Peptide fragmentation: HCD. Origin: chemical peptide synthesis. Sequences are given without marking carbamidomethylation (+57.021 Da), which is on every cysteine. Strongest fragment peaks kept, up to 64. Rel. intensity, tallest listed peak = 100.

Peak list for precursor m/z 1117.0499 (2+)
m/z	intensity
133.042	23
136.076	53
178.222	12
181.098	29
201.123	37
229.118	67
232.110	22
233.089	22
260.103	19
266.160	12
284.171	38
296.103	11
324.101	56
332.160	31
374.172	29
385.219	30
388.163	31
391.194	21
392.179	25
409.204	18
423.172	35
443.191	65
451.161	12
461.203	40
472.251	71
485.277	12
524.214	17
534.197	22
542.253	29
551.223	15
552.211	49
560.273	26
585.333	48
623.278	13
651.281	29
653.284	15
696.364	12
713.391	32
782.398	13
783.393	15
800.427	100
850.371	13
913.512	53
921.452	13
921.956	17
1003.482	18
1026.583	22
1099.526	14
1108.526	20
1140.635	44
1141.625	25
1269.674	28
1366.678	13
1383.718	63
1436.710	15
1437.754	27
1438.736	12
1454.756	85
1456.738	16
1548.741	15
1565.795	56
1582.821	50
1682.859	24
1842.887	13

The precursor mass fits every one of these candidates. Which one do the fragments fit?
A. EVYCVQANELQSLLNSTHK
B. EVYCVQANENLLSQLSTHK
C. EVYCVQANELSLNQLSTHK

B, which is EVYCVQANENLLSQLSTHK. The number of matched b and y ions is 14 for A, 19 for B and 16 for C.

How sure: almost certain
Fragment matches: 133.04 -> Imm-C(cam), 136.08 -> Imm-Y, 201.12 -> a(2), 229.12 -> b(2), 232.11 -> int CV-CO, 260.10 -> int CV, 266.16 -> y(2)-H2O, 284.17 -> y(2), 296.10 -> int YC-CO, 324.10 -> int YC, 374.17 -> b(3)-H2O, 385.22 -> y(3), 388.16 -> int CVQ, 392.18 -> b(3), 423.17 -> int VYC, 472.25 -> y(4), 524.21 -> a(4), 534.20 -> b(4)-H2O, 552.21 -> b(4), 585.33 -> y(5), 651.28 -> b(5), 696.36 -> y(6)-NH3, 713.39 -> y(6), 783.39 -> y(7)-NH3, 800.43 -> y(7), 850.37 -> b(7), 913.51 -> y(8), 921.45 -> y(16)²⁺, 921.96 -> y(16)²⁺ isotope, 1026.58 -> y(9), 1108.53 -> precursor-NH3²⁺, 1140.64 -> y(10), 1269.67 -> y(11), 1366.68 -> y(12)-NH3, 1383.72 -> y(12), 1454.76 -> y(13), 1565.80 -> y(14)-NH3, 1582.82 -> y(14)